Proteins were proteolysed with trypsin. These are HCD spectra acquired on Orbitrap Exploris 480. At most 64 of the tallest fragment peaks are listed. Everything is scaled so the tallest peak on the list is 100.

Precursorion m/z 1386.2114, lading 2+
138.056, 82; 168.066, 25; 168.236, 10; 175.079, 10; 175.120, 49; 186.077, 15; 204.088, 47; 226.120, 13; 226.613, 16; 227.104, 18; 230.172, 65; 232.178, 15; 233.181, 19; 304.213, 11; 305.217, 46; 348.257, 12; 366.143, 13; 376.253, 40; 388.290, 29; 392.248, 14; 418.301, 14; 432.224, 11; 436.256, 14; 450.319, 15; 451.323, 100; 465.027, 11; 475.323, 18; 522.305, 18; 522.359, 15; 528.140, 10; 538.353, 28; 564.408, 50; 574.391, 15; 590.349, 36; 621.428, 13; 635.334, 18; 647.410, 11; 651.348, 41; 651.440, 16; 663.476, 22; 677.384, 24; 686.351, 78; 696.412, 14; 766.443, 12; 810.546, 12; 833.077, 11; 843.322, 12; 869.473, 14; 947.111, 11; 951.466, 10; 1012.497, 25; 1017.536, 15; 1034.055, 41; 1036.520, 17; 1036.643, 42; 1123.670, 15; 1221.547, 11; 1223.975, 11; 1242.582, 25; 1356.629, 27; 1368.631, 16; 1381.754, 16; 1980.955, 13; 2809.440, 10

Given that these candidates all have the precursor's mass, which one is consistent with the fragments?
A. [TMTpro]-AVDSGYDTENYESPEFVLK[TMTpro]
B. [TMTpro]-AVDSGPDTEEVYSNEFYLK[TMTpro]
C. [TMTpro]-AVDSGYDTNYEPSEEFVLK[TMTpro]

Pick A, [TMTpro]-AVDSGYDTENYESPEFVLK[TMTpro]. b and y ions matched to peaks: 13 for A, 6 for B and 10 for C.

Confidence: secure
Fragment ions: tag ion at 305.217, a1 at 348.257, b1 at 376.253, y1 at 451.323, b2 at 475.323, y2 at 564.408, b3 at 590.349, y3 at 663.476, b4 at 677.384, y4 at 810.546, b7 at 1012.497, y6 at 1036.643, y7 at 1123.670, b9 at 1242.582, b10 at 1356.629